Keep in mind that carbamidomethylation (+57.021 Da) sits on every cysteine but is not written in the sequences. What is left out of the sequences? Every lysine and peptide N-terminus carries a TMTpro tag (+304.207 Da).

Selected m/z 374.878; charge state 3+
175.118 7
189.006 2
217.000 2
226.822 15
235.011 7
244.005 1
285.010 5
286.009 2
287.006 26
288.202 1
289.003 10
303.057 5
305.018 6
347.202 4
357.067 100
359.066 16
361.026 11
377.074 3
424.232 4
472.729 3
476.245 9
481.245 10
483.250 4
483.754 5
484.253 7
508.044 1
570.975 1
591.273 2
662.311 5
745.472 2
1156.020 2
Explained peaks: 175.118 [y(1) +R], 347.202 [y(3) +AT], 476.245 [y(4) +E], 591.273 [y(5) +D], 662.311 [y(6) +A], 424.232 [b(5)^2]
Putative peptide: RADEATR (0.90)
Chemical formula: C39[13C]7H80N14[15N]2O16; Share of listed intensity explained: 11%; Residues whose order the peaks leave open: none

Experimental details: The proteins underwent trypsin digestion. What were the spectra measured on? Orbitrap Fusion Lumos.